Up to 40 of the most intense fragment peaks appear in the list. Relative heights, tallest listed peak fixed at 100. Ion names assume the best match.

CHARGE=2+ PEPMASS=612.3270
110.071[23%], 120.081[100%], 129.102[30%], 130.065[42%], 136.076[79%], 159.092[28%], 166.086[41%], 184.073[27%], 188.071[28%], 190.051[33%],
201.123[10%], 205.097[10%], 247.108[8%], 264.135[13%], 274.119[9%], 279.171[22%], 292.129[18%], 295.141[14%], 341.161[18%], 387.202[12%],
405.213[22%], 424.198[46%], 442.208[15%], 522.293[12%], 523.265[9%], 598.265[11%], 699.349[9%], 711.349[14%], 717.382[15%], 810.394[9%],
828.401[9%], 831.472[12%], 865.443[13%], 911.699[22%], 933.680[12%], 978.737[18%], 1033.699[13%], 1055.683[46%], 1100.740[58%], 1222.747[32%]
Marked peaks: 166.09 -> y1, 279.17 -> y2, 292.13 -> b2, 405.21 -> b3, 274.12 -> b2-H2O, 387.20 -> b3-H2O, 828.40 -> b7-H2O, 264.14 -> a2, 341.16 -> int PGW, 442.21 -> int PGWT, 120.08 -> F immonium, 136.08 -> Y immonium, 159.09 -> W immonium
Likeliest peptide: QYLPGWTVLF, 90%
Mods: none | Chemical formula: C62H86N12O14 | Monoisotopic mass: 1222.6386 Da | Precursor error: +0.7 ppm | Explained intensity: 40% | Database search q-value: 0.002 | Measured neutral mass: 1222.639 Da | Residues whose order the peaks leave open: Q1-Y2, P4-V8

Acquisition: The sample was prepared from Homo sapiens. Sample details: material: lung tumor tissue; clinical group: non-small cell lung carcinoma; extract: MHC class I immunoprecipitation (W6/32), eluted peptides. No enzymatic digestion preceded the measurement of these peptides. The mass spectrometer was orbitrap.